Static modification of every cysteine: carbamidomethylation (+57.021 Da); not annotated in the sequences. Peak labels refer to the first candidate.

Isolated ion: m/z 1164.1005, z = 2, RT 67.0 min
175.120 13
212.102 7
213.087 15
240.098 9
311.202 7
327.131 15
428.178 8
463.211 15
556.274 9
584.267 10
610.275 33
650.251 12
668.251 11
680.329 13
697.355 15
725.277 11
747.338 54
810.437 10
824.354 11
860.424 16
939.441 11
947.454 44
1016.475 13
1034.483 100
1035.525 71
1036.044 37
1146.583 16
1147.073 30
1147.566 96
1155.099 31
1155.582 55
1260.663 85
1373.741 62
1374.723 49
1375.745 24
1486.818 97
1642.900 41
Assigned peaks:
y1 175.120
internal PD 213.087
b2-H2O 240.098
internal PDN 327.131
internal PDNT 428.178
y3 463.211
internal PDNTGV 584.267
y4 610.275
b6-NH3 668.251
b7-NH3 725.277
y5 747.338
b8-NH3 824.354
y6 860.424
y7 947.454
y8-H2O 1016.475
y8 1034.483
y9 1147.566
parent-H2O++ 1155.099
parent-NH3++ 1155.582
y10 1260.663
y11 1373.741
y12 1486.818
y14 1642.900
Putative IDs:
#1 QEPDNTGVLLLLSSIHFQCR [0.99]
PTMs: only the fixed ones | Monoisotopic mass: 2326.1740 Da | Backbone bonds with an ion: 12 of 19 | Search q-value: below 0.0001 | Order not fixed by the main ion series: Q1-T6, G7-V8, Q18-C19

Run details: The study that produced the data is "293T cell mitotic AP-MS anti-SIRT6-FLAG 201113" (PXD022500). In terms of species, the sample is from Homo sapiens. Experimental condition: strain: HEK293T; material: cells; treatment: paclitaxel (mitotic arrest); time: mitosis; medium: DMEM with 10% fetal bovine serum; extract: anti-FLAG immunoprecipitation, in-gel digest. Peptides were produced with trypsin as the protease. Acquired on Q Exactive HF with HCD.